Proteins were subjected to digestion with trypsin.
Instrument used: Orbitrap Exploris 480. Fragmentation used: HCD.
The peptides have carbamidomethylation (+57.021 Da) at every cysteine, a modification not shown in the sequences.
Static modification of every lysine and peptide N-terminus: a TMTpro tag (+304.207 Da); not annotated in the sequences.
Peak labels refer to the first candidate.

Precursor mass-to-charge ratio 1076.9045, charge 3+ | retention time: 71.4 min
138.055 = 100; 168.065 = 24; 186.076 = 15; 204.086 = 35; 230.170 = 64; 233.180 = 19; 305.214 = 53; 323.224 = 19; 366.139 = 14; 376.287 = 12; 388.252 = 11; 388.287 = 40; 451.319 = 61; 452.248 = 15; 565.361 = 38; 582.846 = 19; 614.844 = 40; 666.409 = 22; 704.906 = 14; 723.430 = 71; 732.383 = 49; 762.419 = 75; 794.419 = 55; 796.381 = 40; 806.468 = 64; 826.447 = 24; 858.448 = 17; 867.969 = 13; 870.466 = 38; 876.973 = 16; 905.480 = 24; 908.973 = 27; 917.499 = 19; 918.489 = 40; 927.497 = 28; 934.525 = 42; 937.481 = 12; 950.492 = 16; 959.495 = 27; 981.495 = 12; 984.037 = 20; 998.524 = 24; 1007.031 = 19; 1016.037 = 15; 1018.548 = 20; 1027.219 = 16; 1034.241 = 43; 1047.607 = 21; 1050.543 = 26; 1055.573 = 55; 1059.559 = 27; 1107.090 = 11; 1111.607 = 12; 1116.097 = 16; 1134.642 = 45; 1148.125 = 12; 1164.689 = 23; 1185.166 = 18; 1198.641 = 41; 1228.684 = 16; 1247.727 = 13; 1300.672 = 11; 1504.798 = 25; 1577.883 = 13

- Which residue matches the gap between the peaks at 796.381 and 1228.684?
  Between the peaks lies a gap of 432.303, matching lysine (K) with a TMTpro tag, for which the residue mass is 432.302.

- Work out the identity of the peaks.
  y1 +K at 451.319 | y2 +N at 565.361 | y3 +T at 666.409 | y4 +G at 723.430 | y5 +M[Oxidation] at 870.466 | y6 +Q at 998.524 | y7 +L at 1111.607 | y8 +S at 1198.641 | b1 +M[Oxidation] at 452.248 | b4 +QTD at 796.381 | b5 +K at 1228.684 | b5++ at 614.844 | b8++ +PFD at 794.419 | b9++ +Q at 858.448 | b10++ +T at 908.973 | b11++ +T at 959.495 | b12++ +I at 1016.037 | b13++ +S at 1059.559 | b14++ +L at 1116.097 | y5-CH4SO at 806.468 | y6-CH4SO at 934.525 | y6-NH3 at 981.495 | y7-CH4SO at 1047.607 | y8-CH4SO at 1134.642 | y9-CH4SO at 1247.727 | y12-CH4SO at 1577.883 | b4-CH4SO at 732.383 | b5-CH4SO at 1164.689 | b11-H2O++ at 950.492 | b12-H2O++ at 1007.031 | b13-H2O++ at 1050.543 | b14-H2O++ at 1107.090 | precursor-CH4SO+++ at 1055.573 | cleaved tag at 305.214

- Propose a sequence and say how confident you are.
  * M[Oxidation]QTDKPFDQTTISLQM[Oxidation]GTNK, probability 99%

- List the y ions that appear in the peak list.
  y1, y2, y3, y4, y5, y6, y7 and y8.